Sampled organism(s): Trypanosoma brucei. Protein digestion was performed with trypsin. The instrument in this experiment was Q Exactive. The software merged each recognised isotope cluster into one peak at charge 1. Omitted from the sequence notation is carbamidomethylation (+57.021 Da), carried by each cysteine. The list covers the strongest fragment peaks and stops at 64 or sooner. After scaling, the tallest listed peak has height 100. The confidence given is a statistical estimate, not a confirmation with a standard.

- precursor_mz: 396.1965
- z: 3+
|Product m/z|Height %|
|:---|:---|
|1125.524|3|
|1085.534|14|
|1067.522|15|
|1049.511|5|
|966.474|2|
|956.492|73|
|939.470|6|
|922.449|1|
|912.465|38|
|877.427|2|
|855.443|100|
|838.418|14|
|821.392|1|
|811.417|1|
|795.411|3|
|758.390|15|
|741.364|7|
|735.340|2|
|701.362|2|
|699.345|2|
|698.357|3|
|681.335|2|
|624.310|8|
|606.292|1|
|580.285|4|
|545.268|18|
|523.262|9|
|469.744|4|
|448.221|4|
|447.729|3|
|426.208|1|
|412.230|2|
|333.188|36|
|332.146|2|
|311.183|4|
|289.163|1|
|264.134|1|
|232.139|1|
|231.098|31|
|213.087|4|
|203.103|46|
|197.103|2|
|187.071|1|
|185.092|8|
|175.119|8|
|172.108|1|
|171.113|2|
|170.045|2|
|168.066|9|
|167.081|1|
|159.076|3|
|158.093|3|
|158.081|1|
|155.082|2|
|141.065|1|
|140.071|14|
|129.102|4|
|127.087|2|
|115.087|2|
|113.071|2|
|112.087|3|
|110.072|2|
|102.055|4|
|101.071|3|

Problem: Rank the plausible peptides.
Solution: TETPGRPDTGR
Reliability: probable

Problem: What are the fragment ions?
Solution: 102.055 [immonium E] | 112.087 [immonium R-NH3] | 127.087 [internal PG-CO] | 141.065 [internal TG-H2O] | 155.082 [internal PG] | 158.093 [y1-NH3] | 159.076 [internal TG] | 175.119 [y1] | 203.103 [a2] | 213.087 [b2-H2O] | 231.098 [b2] | 232.139 [y2] | 264.134 [y5-H2O++] | 311.183 [internal PGR] | 332.146 [b3] | 333.188 [y3] | 412.230 [internal TPGR] | 426.208 [internal GRPD] | 469.744 [y9-H2O++] | 523.262 [internal PGRPD] | 545.268 [y5] | 624.310 [b6-H2O] | 741.364 [y7-NH3] | 758.390 [y7] | 838.418 [y8-NH3] | 855.443 [y8] | 939.470 [y9-NH3] | 956.492 [y9] | 1067.522 [y10-H2O] | 1085.534 [y10]

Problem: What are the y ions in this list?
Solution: y1, y2, y3, y5, y7, y8, y9 and y10.

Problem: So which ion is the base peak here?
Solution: m/z 855.443 is due to y8, that is, the last 8 residues (PGRPDTGR), charge 1+.

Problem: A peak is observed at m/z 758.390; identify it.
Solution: Ion y7 is the peak at m/z 758.390: the last 7 residues (GRPDTGR), charge 1+.

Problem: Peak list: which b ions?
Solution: b2 and b3.